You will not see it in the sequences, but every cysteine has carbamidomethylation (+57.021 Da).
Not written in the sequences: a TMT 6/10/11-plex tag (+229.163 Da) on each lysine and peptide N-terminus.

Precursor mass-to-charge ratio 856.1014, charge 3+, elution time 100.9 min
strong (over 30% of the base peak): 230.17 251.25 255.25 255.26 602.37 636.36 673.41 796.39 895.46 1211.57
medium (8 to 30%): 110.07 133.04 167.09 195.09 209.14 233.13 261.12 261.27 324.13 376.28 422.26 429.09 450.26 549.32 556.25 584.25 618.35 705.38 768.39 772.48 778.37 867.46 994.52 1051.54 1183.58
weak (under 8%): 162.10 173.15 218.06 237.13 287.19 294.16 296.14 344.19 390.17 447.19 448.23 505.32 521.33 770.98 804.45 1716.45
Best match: GYVSCVVGCPYEGHVAPEK (firm)
Modified residues: only the fixed ones; Formula: C108[13C]8H178N26[15N]2O33S2; Precursor error: +2.4 ppm; Explained intensity: 78%; Backbone bonds with an ion: 14 of 18; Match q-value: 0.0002; Residues the ladder does not order: P10-H14
Fragment ions: 602.37 y3; 673.41 y4; 796.39 b5; 895.46 b6; 230.17 cleaved tag; 1211.57 b9; 636.36 b4; 994.52 b7; 1051.54 b8; 549.32 b3; 768.39 a5; 450.26 b2; 867.46 a6; 376.28 y1; 195.09 internal-GH; 233.13 internal-PY-28; 1183.58 a9; 772.48 y5; 133.04 imm. C(cam); 167.09 internal-GH-28; 110.07 imm. H; 209.14 internal-HV-28; 324.13 internal-EGH; 422.26 a2; 261.12 internal-PY; 618.35 b4-18; 778.37 b5-18; 584.25 internal-PYEGH; 294.16 internal-GHV; 218.06 internal-GC; 447.19 internal-PYEG; 287.19 b1; 390.17 internal-PYE; 505.32 y2; 237.13 internal-HV; 521.33 a3

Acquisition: The specimen is from Cyprinodon variegatus. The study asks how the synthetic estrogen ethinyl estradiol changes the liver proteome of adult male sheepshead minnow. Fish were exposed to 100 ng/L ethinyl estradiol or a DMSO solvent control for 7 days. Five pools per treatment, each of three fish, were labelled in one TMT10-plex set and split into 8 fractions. Conditions of this sample: run type: fraction series; material: liver; sex: male; TMT mix: 5 ethinyl estradiol 100 ng/L pools and 5 solvent control (DMSO) pools; time: 7 days exposure. The proteins underwent trypsin digestion. Instrument = LTQ Orbitrap Elite.